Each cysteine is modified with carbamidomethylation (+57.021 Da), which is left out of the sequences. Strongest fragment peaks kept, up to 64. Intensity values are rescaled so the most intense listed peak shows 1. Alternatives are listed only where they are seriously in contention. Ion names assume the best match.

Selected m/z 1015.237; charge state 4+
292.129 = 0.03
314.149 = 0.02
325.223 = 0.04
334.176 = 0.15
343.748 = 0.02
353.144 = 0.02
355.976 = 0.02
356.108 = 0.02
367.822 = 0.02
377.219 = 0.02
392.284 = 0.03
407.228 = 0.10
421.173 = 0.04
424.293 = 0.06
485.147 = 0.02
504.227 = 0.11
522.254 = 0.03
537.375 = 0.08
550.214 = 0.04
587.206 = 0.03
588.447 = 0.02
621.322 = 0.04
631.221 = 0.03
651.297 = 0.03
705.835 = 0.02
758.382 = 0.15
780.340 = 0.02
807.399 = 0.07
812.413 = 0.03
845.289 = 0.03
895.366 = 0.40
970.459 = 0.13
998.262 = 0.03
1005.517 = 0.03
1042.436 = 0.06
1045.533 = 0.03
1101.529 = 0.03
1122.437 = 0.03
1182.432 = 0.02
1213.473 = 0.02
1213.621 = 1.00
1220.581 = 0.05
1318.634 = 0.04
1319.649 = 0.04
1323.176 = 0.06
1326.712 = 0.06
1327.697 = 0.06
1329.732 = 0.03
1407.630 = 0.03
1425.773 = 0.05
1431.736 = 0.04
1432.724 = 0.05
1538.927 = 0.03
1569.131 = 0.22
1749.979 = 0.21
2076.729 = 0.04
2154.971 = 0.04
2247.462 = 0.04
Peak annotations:
y3 +YPK 407.228
y4 +D 522.254
y5 +V 621.322
y6 +H 758.382
y9 +SSL 1045.533
y11 +PA 1213.621
y12 +I 1326.712
y13 +V 1425.773
y16 +PKV 1749.979
b3 +IYG 334.176
internal YGA 292.129
internal PKV 325.223
internal YGAE 421.173
internal PKVV 424.293
internal QFPM 504.227
internal PKVVI 537.375
internal PMFQF 651.297
internal PMFQFE 780.340
Match: IYGAEEEDMTQFPMFQFEDPKVVIPASSLHVDYPK (confidence 90%)
Modifications: none
Elemental formula: C186H273N41O57S2
Monoisotopic mass: 4056.9165 Da
Share of listed intensity explained: 53%
Backbone bonds with an ion: 10 of 34
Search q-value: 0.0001
Protein: ATP synthase-coupling factor 6, mitochondrial (A0A3Q0KUT8)
Position in protein: 80-114
Observed mass: 4056.919 Da

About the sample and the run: Sample source (organism): Schistosoma mansoni. Sample details: material: esophageal fragment; time: adult, 45 days after mouse infection. The peptides result from digestion with trypsin.